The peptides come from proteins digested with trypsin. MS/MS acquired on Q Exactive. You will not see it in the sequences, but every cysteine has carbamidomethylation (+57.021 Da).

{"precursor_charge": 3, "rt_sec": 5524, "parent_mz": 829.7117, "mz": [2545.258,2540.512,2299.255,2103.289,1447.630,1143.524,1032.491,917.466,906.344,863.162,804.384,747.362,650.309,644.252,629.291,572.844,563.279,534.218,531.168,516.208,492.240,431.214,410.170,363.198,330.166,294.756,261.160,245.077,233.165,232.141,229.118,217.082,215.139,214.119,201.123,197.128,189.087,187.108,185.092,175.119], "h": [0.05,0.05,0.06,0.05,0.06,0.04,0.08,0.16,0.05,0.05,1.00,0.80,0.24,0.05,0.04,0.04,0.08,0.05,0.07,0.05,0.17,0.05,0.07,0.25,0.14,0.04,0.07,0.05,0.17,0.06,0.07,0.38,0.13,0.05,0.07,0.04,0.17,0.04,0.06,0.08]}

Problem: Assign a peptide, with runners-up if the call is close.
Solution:
  SEITSFFDLGGGDEDLGPSAESTR | 99%

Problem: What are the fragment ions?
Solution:
- y1, 175.12
- y3, 363.20
- y4, 492.24
- y5, 563.28
- y6, 650.31
- y7, 747.36
- y8, 804.38
- y9, 917.47
- y10, 1032.49
- y15, 1447.63
- b2, 217.08
- b3, 330.17
- b4, 431.21
- y11-H2O, 1143.52
- a2, 189.09
- int. PS, 185.09
- int. IT-H2O, 197.13
- int. DL-CO, 201.12
- int. IT, 215.14
- int. DL, 229.12
- int. DE, 245.08
- int. FFD, 410.17